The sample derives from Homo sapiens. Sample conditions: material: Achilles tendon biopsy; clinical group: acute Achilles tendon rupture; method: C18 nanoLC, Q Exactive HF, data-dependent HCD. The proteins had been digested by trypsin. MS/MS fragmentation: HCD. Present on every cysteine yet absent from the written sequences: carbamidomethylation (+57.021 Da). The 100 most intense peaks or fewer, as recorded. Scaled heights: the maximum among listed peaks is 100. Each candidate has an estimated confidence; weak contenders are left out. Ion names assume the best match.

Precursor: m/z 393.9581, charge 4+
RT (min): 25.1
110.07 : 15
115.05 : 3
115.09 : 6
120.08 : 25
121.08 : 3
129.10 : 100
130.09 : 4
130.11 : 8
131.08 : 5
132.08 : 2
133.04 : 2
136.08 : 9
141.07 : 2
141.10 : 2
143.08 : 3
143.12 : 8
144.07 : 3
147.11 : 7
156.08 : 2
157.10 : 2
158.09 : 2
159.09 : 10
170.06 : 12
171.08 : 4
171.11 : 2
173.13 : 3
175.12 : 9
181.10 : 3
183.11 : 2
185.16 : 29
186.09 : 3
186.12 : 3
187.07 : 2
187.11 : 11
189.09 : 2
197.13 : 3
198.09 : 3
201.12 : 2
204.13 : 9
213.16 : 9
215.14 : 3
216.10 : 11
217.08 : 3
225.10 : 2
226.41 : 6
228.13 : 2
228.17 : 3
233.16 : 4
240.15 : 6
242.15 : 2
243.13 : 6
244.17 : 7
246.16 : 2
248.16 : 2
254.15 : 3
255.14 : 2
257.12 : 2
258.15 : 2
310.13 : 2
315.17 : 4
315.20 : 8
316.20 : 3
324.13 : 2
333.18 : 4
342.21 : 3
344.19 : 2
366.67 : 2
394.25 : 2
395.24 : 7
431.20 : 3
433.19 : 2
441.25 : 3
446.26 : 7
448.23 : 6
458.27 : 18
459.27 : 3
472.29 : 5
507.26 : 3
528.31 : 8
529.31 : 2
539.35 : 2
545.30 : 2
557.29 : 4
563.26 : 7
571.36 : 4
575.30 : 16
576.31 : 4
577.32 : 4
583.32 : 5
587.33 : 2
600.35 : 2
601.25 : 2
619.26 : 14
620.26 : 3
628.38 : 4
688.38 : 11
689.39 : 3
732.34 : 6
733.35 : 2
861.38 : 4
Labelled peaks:
187.11  y2
315.20  y3
528.31  y6
225.10  b2
433.19  b4
619.26  b6
310.13  b6 2+
732.34  b7
366.67  b7 2+
861.38  b8
431.20  b8 2+
601.25  b6-H2O
110.07  immonium H
316.20  y3 iso1
529.31  y6 iso1
620.26  b6 iso1
733.35  b7 iso1
Suggested sequence: HSHAGELEALGGVKPA
ID confidence: 0.90
Modifications: none | Chemical formula: C68H109N21O22 | Calculated mass: 1571.8056 Da | Intensity explained: 15% | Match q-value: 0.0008 | Precursor neutral mass: 1571.803 Da | Order not fixed by the main ion series: H1-S2, H3-A4, G5-E6, A9-L10, G11-V13, P15-A16